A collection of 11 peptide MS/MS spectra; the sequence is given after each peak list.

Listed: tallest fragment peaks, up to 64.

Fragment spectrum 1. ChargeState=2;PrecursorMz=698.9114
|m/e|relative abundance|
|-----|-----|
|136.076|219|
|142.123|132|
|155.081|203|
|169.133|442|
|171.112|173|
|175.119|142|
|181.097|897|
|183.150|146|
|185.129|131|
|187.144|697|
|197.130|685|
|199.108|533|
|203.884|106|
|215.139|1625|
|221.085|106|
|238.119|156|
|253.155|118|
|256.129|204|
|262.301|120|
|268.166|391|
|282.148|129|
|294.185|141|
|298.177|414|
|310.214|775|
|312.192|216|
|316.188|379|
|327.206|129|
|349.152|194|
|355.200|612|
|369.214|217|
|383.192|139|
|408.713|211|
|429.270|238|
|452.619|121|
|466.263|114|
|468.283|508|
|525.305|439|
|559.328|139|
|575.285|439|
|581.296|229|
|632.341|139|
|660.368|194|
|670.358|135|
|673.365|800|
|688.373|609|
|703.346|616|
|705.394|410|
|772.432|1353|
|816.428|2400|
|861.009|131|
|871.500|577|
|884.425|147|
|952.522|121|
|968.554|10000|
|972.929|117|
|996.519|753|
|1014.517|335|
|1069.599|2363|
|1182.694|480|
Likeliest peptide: LTITPVVNGEVVR
Chance of being right: 99%
PTMs: none
Bonds covered: 7 of 12
Annotated peaks: 175.119 [y1 +R], 673.365 [y6], 772.432 [y7 +V], 871.500 [y8 +V], 968.554 [y9 +P], 1069.599 [y10 +T], 1182.694 [y11 +I], 215.139 [b2 +LT], 429.270 [b4 +IT], 197.130 [b2-H2O], 310.214 [b3-H2O], 187.144 [a2], 171.112 [internal TP-CO], 181.097 [internal TP-H2O], 199.108 [internal TP], 298.177 [internal TPV], 312.192 [internal ITP], 316.188 [internal TIT]

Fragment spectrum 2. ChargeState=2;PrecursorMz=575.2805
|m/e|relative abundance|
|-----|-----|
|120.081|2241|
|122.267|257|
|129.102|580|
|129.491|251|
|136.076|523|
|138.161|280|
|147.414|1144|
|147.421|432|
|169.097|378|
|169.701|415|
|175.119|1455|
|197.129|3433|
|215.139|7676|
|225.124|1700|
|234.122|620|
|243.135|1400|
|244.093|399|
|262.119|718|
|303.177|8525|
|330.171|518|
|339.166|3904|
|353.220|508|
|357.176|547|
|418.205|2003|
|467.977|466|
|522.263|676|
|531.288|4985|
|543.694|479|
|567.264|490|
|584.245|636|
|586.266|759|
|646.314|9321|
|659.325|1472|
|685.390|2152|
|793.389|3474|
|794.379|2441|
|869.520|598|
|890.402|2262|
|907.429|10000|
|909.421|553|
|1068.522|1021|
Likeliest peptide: ELNFDIDQR
Chance of being right: 99%
PTMs: none
Bonds covered: 7 of 8
Annotated peaks: 175.119 [y1 +R], 303.177 [y2 +Q], 418.205 [y3 +D], 531.288 [y4 +I], 646.314 [y5 +D], 793.389 [y6 +F], 907.429 [y7 +N], 243.135 [b2 +EL], 357.176 [b3 +N], 890.402 [y7-NH3], 225.124 [b2-H2O], 339.166 [b3-H2O], 215.139 [a2], 234.122 [internal NF-CO], 244.093 [internal DQ], 262.119 [internal NF], 120.081 [Imm-F]

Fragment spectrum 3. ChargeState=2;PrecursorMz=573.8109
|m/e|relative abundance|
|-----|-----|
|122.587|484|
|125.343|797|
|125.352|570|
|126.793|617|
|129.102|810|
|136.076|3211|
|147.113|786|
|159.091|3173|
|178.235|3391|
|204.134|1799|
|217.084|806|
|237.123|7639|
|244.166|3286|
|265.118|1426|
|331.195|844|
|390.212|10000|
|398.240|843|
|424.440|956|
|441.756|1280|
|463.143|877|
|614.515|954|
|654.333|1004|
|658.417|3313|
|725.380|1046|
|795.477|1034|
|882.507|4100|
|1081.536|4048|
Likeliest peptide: TYSHTILSPK
Chance of being right: 99%
PTMs: none
Bonds covered: 6 of 9
Annotated peaks: 147.113 [y1 +K], 244.166 [y2 +P], 331.195 [y3 +S], 658.417 [y6 +TIL], 795.477 [y7 +H], 398.240 [y7++], 882.507 [y8 +S], 441.756 [y8++], 265.118 [b2 +TY], 129.102 [y1-H2O], 237.123 [a2], 136.076 [Imm-Y]

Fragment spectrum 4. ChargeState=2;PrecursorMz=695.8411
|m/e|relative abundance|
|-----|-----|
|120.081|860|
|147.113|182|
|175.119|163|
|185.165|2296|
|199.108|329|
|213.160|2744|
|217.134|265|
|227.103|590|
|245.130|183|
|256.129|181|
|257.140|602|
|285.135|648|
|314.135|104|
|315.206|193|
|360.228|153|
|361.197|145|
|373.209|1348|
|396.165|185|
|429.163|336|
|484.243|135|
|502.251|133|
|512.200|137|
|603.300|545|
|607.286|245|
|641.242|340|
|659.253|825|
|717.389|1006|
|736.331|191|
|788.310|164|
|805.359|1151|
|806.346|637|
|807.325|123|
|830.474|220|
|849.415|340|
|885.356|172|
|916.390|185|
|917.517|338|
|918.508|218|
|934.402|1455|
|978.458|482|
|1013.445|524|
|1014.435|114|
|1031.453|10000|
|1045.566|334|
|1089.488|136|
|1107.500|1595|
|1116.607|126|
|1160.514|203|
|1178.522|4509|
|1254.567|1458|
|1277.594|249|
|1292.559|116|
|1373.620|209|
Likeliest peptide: IVFPESDTEPEK
Chance of being right: 99%
PTMs: none
Bonds covered: 9 of 11
From protein: ATPase family AAA domain-containing protein 2-like isoform X1 (LOC113497829, A0A7E5VYJ1)
Annotated peaks: 147.113 [y1 +K], 373.209 [y3 +PE], 502.251 [y4 +E], 603.300 [y5 +T], 805.359 [y7 +SD], 934.402 [y8 +E], 1031.453 [y9 +P], 1178.522 [y10 +F], 1277.594 [y11 +V], 213.160 [b2 +IV], 360.228 [b3 +F], 484.243 [y4-H2O], 916.390 [y8-H2O], 1013.445 [y9-H2O], 1014.435 [y9-NH3], 1160.514 [y10-H2O], 185.165 [a2], 199.108 [internal PE-CO], 217.134 [internal FP-CO], 227.103 [internal PE], 245.130 [internal FP], 314.135 [internal PES], 429.163 [internal PESD], 659.253 [internal PESDTE], 120.081 [Imm-F]

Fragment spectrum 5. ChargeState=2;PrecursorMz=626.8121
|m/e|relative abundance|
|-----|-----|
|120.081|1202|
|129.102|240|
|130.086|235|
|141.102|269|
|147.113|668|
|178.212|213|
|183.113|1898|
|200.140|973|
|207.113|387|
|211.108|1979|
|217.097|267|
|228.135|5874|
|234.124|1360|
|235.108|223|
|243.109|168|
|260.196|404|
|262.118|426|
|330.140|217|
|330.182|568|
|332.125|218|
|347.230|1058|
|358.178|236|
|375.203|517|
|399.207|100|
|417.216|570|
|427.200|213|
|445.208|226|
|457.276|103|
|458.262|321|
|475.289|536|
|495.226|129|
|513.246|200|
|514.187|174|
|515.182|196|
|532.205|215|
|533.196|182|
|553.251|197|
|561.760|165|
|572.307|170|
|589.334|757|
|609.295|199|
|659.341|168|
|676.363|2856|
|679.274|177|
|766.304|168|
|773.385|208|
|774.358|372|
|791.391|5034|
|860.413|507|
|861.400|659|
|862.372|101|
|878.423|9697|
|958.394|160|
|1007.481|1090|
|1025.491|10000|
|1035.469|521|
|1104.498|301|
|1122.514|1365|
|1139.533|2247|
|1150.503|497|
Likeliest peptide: LNFSDSNQSLK
Chance of being right: 99%
PTMs: none
Bonds covered: 10 of 10
Annotated peaks: 147.113 [y1 +K], 260.196 [y2 +L], 347.230 [y3 +S], 475.289 [y4 +Q], 589.334 [y5 +N], 676.363 [y6 +S], 791.391 [y7 +D], 878.423 [y8 +S], 1025.491 [y9 +F], 513.246 [y9++], 1139.533 [y10 +N], 228.135 [b2 +LN], 375.203 [b3 +F], 129.102 [y1-H2O], 130.086 [y1-NH3], 457.276 [y4-H2O], 458.262 [y4-NH3], 572.307 [y5-NH3], 659.341 [y6-NH3], 773.385 [y7-H2O], 774.358 [y7-NH3], 860.413 [y8-H2O], 861.400 [y8-NH3], 1007.481 [y9-H2O], 1122.514 [y10-NH3], 561.760 [y10-NH3++], 211.108 [b2-NH3], 358.178 [b3-NH3], 445.208 [b4-NH3], 200.140 [a2], 207.113 [internal FS-CO], 217.097 [internal FS-H2O], 234.124 [internal NF-CO], 235.108 [internal FS], 243.109 [internal NQ], 262.118 [internal NF], 330.140 [internal SNQ], 120.081 [Imm-F]

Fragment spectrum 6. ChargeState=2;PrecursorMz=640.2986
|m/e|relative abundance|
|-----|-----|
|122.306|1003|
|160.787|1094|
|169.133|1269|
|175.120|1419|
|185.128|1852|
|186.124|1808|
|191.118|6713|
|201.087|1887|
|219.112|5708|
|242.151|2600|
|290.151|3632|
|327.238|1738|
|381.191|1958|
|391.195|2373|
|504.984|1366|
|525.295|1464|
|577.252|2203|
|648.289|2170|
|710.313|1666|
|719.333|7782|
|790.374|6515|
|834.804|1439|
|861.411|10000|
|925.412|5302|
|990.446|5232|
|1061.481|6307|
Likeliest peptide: AFAEAAAAADESR
Chance of being right: 99%
PTMs: none
Bonds covered: 9 of 12
Annotated peaks: 175.120 [y1 +R], 391.195 [y3 +ES], 577.252 [y5 +AD], 648.289 [y6 +A], 719.333 [y7 +A], 790.374 [y8 +A], 861.411 [y9 +A], 990.446 [y10 +E], 1061.481 [y11 +A], 219.112 [b2 +AF], 290.151 [b3 +A], 191.118 [a2], 201.087 [internal AE]

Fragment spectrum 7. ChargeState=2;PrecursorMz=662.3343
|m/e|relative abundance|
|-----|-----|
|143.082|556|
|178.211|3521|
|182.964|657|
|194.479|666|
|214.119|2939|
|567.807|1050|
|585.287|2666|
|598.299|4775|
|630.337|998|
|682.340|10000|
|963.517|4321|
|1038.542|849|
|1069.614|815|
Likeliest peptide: AAAM[Oxidation]PALPPPEDK
Chance of being right: 90%
PTMs: oxidation on M4
Bonds covered: 5 of 12
Annotated peaks: 585.287 [y5], 682.340 [y6 +P], 963.517 [y9 +PAL], 143.082 [b2 +AA], 214.119 [b3 +A], 630.337 [parent-CH4SO++]

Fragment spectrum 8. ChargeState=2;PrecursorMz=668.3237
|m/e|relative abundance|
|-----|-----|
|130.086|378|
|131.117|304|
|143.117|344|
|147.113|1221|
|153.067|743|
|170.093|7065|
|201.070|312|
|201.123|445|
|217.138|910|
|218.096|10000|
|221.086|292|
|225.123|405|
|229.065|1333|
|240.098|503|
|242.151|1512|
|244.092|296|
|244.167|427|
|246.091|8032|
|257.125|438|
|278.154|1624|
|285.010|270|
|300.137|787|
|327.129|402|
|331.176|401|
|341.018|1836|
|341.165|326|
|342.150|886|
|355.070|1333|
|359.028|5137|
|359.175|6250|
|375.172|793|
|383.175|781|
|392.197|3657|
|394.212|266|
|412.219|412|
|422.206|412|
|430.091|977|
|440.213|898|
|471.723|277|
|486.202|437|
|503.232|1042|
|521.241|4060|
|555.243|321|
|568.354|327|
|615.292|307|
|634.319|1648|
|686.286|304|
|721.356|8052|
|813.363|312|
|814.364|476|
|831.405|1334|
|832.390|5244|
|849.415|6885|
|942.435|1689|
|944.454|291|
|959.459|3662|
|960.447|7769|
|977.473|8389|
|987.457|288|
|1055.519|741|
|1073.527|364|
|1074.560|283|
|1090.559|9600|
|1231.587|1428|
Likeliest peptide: NMLQQSIENMK
Chance of being right: 99%
PTMs: none
Bonds covered: 9 of 10
From protein: tRNA dimethylallyltransferase (LOC113497756, A0A7E5VY96)
Annotated peaks: 147.113 [y1 +K], 278.154 [y2 +M], 392.197 [y3 +N], 521.241 [y4 +E], 634.319 [y5 +I], 721.356 [y6 +S], 849.415 [y7 +Q], 977.473 [y8 +Q], 1090.559 [y9 +L], 246.091 [b2 +NM], 359.175 [b3 +L], 615.292 [b5 +QQ], 944.454 [b8 +SIE], 130.086 [y1-NH3], 375.172 [y3-NH3], 503.232 [y4-H2O], 831.405 [y7-H2O], 832.390 [y7-NH3], 959.459 [y8-H2O], 960.447 [y8-NH3], 1073.527 [y9-NH3], 229.065 [b2-NH3], 341.165 [b3-H2O], 342.150 [b3-NH3], 218.096 [a2], 331.176 [a3], 201.123 [internal SI], 242.151 [internal LQ], 244.092 [internal EN], 257.125 [internal QQ]

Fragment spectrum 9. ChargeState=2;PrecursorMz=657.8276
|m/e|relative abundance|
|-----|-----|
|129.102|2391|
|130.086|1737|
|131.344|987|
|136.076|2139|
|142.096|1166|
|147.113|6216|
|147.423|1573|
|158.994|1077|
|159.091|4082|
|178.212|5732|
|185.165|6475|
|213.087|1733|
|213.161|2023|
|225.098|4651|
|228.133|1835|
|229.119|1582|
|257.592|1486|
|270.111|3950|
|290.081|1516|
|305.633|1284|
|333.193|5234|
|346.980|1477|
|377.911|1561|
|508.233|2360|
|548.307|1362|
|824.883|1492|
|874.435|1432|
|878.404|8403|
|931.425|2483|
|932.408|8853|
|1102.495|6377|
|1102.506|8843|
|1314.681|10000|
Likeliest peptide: IVSHWETEWK
Chance of being right: 99%
PTMs: none
Bonds covered: 5 of 9
From protein: Ecotropic viral integration site 5 ortholog isoform X1 (LOC113495583, A0A7E5VPF0)
Annotated peaks: 147.113 [y1 +K], 333.193 [y2 +W], 878.404 [y6], 508.233 [y7++ +H], 1102.495 [y8 +S], 213.161 [b2 +IV], 129.102 [y1-H2O], 130.086 [y1-NH3], 185.165 [a2], 159.091 [Imm-W]

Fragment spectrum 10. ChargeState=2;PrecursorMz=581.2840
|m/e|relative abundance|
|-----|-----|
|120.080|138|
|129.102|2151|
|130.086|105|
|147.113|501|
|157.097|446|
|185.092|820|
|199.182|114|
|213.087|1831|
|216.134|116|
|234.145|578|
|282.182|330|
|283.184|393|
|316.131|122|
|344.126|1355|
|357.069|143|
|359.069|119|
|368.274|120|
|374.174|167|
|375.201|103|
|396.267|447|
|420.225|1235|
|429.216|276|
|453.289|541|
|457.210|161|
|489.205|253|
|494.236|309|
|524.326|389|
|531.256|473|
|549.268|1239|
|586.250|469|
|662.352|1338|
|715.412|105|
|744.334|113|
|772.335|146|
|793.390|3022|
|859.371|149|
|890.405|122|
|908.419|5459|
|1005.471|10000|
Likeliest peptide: GVPDMIEWSK
Chance of being right: 99%
PTMs: none
Bonds covered: 8 of 9
From protein: 5'-nucleotidase (LOC113508579, A0A7E5X2R7)
Annotated peaks: 147.113 [y1 +K], 234.145 [y2 +S], 420.225 [y3 +W], 549.268 [y4 +E], 662.352 [y5 +I], 793.390 [y6 +M], 908.419 [y7 +D], 1005.471 [y8 +P], 157.097 [b2 +GV], 130.086 [y1-NH3], 216.134 [y2-H2O], 531.256 [y4-H2O], 890.405 [y7-H2O], 494.236 [y8-H2O++], 129.102 [a2], 185.092 [internal PD-CO], 213.087 [internal PD], 316.131 [internal EW], 344.126 [internal PDM], 374.174 [internal MIE], 429.216 [internal IEW], 457.210 [internal PDMI], 489.205 [internal DMIE], 772.335 [internal PDMIEW]

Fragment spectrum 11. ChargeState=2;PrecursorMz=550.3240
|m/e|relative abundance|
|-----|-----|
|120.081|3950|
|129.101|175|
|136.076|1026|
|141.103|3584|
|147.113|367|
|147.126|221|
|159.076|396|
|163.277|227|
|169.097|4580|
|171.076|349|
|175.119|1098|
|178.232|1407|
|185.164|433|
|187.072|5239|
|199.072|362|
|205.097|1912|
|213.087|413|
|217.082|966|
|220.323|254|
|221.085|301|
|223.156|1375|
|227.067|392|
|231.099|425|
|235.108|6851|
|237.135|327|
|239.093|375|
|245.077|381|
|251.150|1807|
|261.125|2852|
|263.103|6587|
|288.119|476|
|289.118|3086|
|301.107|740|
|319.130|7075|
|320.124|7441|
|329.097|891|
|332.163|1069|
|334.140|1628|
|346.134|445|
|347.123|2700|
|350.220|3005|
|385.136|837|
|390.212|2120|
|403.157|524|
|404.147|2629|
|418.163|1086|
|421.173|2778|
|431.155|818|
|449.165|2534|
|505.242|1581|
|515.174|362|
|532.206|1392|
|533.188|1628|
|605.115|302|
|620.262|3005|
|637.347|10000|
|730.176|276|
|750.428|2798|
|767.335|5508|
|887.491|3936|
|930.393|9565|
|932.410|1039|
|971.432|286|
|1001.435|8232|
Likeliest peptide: LVHLPFFAR
Chance of being right: 90%
PTMs: none
Bonds covered: 4 of 8
Annotated peaks: 175.119 [y1 +R], 637.347 [y5], 750.428 [y6 +L], 887.491 [y7 +H], 350.220 [b3 +LVH], 185.164 [a2], 120.081 [Imm-F]

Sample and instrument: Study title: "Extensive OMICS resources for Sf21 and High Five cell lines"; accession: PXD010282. Species listed for the study: Spodoptera frugiperda and Trichoplusia ni. The sample was digested using trypsin. Note that fragments of known charge are reported as if singly charged.